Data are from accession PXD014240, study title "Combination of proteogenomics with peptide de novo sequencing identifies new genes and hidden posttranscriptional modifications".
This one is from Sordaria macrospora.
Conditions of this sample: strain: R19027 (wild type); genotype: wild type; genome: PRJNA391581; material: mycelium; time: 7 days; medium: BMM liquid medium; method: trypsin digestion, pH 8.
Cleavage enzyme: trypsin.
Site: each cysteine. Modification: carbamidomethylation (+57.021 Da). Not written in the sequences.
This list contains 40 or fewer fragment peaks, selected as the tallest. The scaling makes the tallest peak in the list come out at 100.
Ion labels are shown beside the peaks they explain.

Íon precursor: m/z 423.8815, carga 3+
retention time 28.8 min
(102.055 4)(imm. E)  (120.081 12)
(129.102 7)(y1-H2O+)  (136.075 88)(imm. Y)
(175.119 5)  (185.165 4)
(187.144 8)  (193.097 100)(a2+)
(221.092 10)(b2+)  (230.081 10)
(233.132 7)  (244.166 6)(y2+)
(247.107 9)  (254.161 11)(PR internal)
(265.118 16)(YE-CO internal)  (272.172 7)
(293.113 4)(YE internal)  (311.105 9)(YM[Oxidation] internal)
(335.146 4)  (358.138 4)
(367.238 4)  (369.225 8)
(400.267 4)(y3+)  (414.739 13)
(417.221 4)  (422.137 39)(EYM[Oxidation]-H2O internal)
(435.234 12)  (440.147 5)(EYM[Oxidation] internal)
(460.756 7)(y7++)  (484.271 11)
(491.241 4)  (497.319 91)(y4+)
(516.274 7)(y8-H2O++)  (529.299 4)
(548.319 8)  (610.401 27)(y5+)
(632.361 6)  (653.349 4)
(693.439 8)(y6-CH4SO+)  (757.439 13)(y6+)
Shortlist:
1) GYEYM[Oxidation]IPRPK	99%
PTMs: oxidation on M5; Chemical formula: C58H88N14O16S; Calculated mass: 1268.6223 Da; Precursor mass error: +0.3 ppm; Share of listed intensity explained: 75%; From protein: FAD dependent oxidoreductase domain-containing protein (SMACR_00713, A0A8S8ZWU7); Protein positions: 323-332; Protein's organism: Sordaria macrospora; Observed mass: 1268.623 Da; Residues the ladder does not order: G1-Y2, P9-K10